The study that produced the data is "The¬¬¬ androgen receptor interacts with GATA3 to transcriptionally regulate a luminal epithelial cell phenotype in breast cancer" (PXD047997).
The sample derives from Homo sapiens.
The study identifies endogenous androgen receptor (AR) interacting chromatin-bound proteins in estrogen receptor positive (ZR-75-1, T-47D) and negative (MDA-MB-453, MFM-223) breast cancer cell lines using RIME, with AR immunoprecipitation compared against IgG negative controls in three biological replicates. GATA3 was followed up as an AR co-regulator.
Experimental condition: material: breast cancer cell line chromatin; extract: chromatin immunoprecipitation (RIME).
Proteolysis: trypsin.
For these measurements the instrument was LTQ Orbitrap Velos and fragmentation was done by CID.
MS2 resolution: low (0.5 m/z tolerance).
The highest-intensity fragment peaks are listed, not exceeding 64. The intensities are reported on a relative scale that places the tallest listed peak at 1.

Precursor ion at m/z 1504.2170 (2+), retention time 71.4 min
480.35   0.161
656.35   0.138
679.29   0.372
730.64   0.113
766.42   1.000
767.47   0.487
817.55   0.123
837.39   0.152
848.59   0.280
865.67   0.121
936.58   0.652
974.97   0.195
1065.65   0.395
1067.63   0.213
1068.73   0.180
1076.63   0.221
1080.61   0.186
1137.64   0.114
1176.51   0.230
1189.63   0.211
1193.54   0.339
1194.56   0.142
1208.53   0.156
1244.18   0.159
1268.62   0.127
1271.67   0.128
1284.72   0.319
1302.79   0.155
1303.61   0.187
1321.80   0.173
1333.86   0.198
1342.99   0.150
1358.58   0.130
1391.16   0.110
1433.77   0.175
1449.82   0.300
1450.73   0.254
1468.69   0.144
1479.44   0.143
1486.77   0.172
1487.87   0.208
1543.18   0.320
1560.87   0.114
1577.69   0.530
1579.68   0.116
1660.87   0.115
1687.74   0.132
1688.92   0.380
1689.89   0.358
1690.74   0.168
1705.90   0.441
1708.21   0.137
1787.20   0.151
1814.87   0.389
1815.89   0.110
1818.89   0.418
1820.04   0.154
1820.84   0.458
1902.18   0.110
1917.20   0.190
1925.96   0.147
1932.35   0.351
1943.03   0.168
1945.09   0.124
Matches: {"DILSEASTMQLLQQQQQEAVSEGSSSGR": "99%"}
Modified residues: none
Formula: C121H203N37O50S
Theoretical neutral mass: 3006.4200 Da
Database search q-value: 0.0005
Protein match: Androgen receptor (AR, P10275)
Protein positions: 183-210
Protein's organism: Homo sapiens
Ions assigned:
679.29	y7
766.42	y8
767.47	y8 iso1
817.55	b8
865.67	y9
936.58	y10
1065.65	y11
1076.63	b10
1176.51	y12-NH3
1189.63	b11
1193.54	y12
1194.56	y12 iso1
1284.72	b12-H2O
1302.79	b12
1303.61	y13-H2O
1321.80	y13
1333.86	y25^2
1449.82	y14
1450.73	y14 iso1
1560.87	y15-NH3
1577.69	y15
1705.90	y16
1814.87	b16
1815.89	b16 iso1
1818.89	y17
1820.04	y17 iso1
1925.96	b17-NH3
1932.35	y18
1943.03	b17